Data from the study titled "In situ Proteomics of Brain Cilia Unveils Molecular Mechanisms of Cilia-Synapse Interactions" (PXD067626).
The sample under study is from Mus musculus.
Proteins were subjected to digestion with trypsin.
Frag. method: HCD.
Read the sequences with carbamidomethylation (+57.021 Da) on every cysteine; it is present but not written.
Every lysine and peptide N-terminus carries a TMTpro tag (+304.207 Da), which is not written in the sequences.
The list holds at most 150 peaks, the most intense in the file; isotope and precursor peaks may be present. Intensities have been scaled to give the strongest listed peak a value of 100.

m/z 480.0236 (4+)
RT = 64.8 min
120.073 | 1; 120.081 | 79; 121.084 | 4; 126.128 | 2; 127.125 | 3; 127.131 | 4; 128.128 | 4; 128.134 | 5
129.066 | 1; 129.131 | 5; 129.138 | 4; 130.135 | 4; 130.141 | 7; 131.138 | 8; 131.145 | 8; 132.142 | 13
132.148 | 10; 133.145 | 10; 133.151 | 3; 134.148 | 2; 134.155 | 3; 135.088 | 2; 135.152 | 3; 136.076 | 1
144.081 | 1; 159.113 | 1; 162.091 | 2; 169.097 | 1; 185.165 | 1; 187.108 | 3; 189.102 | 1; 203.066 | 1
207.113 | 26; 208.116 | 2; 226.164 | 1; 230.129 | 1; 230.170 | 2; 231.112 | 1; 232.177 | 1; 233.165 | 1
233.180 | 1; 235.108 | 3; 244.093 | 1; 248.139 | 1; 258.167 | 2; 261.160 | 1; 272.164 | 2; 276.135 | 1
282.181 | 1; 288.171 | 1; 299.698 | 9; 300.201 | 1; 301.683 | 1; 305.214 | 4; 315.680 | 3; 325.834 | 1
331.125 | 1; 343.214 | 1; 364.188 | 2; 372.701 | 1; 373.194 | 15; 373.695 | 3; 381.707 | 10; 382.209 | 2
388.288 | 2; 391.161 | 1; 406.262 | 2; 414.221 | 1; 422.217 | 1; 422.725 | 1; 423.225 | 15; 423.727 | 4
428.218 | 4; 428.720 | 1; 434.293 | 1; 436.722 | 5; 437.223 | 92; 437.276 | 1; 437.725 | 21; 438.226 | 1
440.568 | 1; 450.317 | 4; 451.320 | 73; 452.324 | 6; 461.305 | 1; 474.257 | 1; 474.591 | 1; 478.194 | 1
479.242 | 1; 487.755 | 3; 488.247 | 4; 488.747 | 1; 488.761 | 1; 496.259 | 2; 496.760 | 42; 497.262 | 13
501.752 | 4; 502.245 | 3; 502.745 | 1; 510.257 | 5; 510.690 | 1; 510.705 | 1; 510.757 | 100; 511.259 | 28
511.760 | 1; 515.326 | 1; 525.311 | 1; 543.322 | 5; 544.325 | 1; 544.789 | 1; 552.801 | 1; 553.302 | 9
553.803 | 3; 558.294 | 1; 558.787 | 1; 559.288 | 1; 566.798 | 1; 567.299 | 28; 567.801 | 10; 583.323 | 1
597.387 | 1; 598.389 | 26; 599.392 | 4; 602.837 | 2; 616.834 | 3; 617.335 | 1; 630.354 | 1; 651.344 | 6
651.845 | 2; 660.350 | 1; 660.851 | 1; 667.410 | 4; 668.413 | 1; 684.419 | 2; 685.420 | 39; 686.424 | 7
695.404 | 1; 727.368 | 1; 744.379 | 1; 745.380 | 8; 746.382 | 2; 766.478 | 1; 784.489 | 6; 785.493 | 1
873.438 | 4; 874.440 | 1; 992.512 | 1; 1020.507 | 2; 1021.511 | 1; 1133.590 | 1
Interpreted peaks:
120.081  imm F
121.084  imm F M+1
126.128  tag reporter
127.125  tag reporter
127.131  tag reporter
128.128  tag reporter
128.134  tag reporter
129.131  tag reporter
129.138  tag reporter
130.135  tag reporter
130.141  tag reporter
131.138  tag reporter
131.145  tag reporter
132.142  tag reporter
132.148  tag reporter
133.145  tag reporter
133.151  tag reporter
134.148  tag reporter
134.155  tag reporter
135.152  tag reporter
159.113  int(VS-CO)
169.097  int(VS-H2O)
187.108  int(VS)
203.066  int(SD)
207.113  int(SF-CO)
208.116  int(SF-CO) M+1
226.164  y1++
233.165  int(FL-CO)
235.108  int(SF)
244.093  int(DQ)
248.139  int(QF-CO)
261.160  int(FL)
272.164  b2++
276.135  int(QF)
299.698  y2++
300.201  y2++ M+1
305.214  tag ion
315.680  b3++
331.125  int(SDQ)
343.214  y3++
364.188  b4-H2O++
373.194  b4++
373.695  b4++ M+1
391.161  int(DQF)
406.262  b1+
428.218  b5-H2O++
428.720  b5-H2O++ M+1
434.293  y1-NH3+
437.223  b5++
437.725  b5++ M+1
438.226  b5++ M+2
451.320  y1+
452.324  y1+ M+1
478.194  int(SDQF)
501.752  b6-H2O++
502.245  b6-NH3++
502.745  b6-NH3++ M+1
510.757  b6++
511.259  b6++ M+1
511.760  b6++ M+2
515.326  a2+
525.311  b2-H2O+
543.322  b2+
544.325  b2+ M+1
558.294  b7-H2O++
558.787  b7-NH3++
559.288  b7-NH3++ M+1
567.299  b7++
567.801  b7++ M+1
598.389  y2+
599.392  y2+ M+1
616.834  b8++
617.335  b8++ M+1
630.354  b3+
651.344  b9-H2O++
651.845  b9-H2O++ M+1
660.350  b9++
660.851  b9++ M+1
667.410  y3-H2O+
668.413  y3-H2O+ M+1
685.420  y3+
686.424  y3+ M+1
727.368  b4-H2O+
745.380  b4+
746.382  b4+ M+1
766.478  y4-H2O+
784.489  y4+
785.493  y4+ M+1
873.438  b5+
874.440  b5+ M+1
992.512  a6+
1020.507  b6+
1021.511  b6+ M+1
1133.590  b7+
Plausible peptides: {"THSDQFLVSFK": "near certain"}
Modified residues: only the fixed ones | Monoisotopic mass: 1916.0653 Da | Intensity explained: 83% | Bond coverage: 10 of 10 | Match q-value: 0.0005 | Protein: ATP synthase F(1) complex subunit gamma, mitochondrial (Atp5f1c, Q91VR2) | Protein positions: 144-154 | Taxon: Mus musculus | Measured neutral mass: 1916.065 Da | Order not shown by the fragments: none